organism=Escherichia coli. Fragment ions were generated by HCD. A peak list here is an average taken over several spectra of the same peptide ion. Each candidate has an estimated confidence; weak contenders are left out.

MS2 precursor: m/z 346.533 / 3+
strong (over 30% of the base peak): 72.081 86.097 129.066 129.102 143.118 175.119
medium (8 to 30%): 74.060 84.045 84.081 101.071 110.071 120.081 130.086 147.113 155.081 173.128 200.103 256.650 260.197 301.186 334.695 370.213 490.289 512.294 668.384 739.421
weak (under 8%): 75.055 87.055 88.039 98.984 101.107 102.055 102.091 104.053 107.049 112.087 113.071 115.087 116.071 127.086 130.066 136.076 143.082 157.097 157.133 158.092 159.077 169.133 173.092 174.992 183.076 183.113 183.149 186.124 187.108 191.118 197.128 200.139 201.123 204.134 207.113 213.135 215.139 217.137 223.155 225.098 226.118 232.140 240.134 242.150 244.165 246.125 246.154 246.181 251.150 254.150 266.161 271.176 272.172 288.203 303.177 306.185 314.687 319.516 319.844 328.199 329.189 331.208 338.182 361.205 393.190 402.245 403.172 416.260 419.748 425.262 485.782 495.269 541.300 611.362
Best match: AGAVAGVSHLR
Probability: 0.99
Mods: none
Monoisotopic mass: 1036.5778 Da
Share of listed intensity explained: 55%
Backbone bonds with an ion: 9 of 10
Protein's organism: Escherichia coli
Order not shown by the fragments: A1-G2
Peaks accounted for: [(86.097, "immonium L/I"), (72.081, "immonium V"), (129.102, "int(GV-CO)"), (175.119, "y(1)"), (129.066, "b(2)"), (739.421, "y(7)"), (512.294, "y(4)"), (668.384, "y(6)"), (101.071, "a(2)"), (334.695, "y(6)^2"), (200.103, "b(3)"), (110.071, "immonium H"), (256.650, "y(4)^2"), (288.203, "y(2)"), (425.262, "y(3)"), (158.092, "y(1)-NH3"), (611.362, "y(5)"), (306.185, "y(5)^2"), (187.108, "int(VS)"), (213.135, "y(3)^2"), (271.176, "y(2)-NH3"), (157.097, "int(GV)"), (251.150, "int(HL)"), (112.087, "immonium R-NH3"), (419.748, "y(8)^2"), (495.269, "y(4)-NH3"), (225.098, "int(SH)"), (361.205, "y(7)-H2O^2"), (338.182, "int(SHL)"), (223.155, "int(HL-CO)"), (242.150, "int(AVA)")]